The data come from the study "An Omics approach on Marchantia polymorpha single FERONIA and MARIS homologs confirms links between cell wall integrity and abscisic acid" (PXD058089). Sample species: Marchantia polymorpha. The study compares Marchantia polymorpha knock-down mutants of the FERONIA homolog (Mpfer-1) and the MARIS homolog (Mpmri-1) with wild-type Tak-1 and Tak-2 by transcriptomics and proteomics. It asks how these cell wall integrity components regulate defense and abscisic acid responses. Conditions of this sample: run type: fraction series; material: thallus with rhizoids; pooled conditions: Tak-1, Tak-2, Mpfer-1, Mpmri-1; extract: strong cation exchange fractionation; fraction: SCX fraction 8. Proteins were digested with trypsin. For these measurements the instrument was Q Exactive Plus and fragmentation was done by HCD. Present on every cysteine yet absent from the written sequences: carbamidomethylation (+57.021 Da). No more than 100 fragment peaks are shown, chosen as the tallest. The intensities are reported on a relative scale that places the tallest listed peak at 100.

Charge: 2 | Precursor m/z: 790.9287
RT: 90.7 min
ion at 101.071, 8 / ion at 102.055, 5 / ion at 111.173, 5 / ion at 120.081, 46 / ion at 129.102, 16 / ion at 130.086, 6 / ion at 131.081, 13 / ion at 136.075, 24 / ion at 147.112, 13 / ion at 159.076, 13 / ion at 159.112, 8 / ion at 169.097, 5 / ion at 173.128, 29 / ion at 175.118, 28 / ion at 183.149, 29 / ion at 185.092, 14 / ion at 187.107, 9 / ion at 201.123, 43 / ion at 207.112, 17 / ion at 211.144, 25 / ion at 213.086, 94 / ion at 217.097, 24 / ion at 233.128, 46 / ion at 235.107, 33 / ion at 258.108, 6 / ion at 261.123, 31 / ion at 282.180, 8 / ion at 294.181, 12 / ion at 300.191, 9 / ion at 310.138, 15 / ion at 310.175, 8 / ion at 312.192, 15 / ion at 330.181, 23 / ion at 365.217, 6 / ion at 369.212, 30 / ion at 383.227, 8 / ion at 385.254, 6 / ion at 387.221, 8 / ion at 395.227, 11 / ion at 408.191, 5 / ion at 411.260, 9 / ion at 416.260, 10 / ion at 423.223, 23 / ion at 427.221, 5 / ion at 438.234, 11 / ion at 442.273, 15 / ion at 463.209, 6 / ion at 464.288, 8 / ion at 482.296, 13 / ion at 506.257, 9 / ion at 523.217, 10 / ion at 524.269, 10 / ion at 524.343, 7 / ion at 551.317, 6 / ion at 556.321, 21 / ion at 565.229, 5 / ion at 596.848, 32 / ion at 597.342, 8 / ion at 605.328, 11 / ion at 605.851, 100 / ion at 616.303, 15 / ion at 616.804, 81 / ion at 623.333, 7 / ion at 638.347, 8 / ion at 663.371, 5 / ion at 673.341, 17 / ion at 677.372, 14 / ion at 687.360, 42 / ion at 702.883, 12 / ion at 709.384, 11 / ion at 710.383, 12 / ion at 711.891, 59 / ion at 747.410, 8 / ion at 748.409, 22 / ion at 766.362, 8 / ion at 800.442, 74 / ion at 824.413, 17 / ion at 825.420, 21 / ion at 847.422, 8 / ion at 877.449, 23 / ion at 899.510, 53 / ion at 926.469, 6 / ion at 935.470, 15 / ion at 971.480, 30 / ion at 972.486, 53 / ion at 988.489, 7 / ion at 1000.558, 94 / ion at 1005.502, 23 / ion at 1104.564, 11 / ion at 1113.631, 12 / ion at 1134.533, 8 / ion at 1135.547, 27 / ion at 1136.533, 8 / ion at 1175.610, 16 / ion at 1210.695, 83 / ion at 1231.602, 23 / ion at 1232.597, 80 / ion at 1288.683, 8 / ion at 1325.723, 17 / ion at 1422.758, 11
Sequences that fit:
- SAPDPLTVIMNGPIR, 99%
Modifications: none
Error: +2.3 ppm
Backbone bonds with an ion: 12 of 14
Precursor neutral mass: 1579.843 Da
Peak labels: y1 at 175.118; y3 at 385.254; y4 at 442.273; y5 at 556.321; y6 at 687.360; y7 at 800.442; y8 at 899.510; y9 at 1000.558; y11 at 1210.695; y11^2 at 605.851; y12 at 1325.723; y13^2 at 711.891; y14^2 at 747.410; b2 at 159.076; y11-H2O^2 at 596.848; y11-NH3^2 at 597.342; y13-H2O^2 at 702.883; a2 at 131.081; int PLT-H2O at 294.181; int PDP at 310.138; int PLT at 312.192; int PLTV at 411.260; int PDPL at 423.223; int PDPLT at 524.269; int PLTVI at 524.343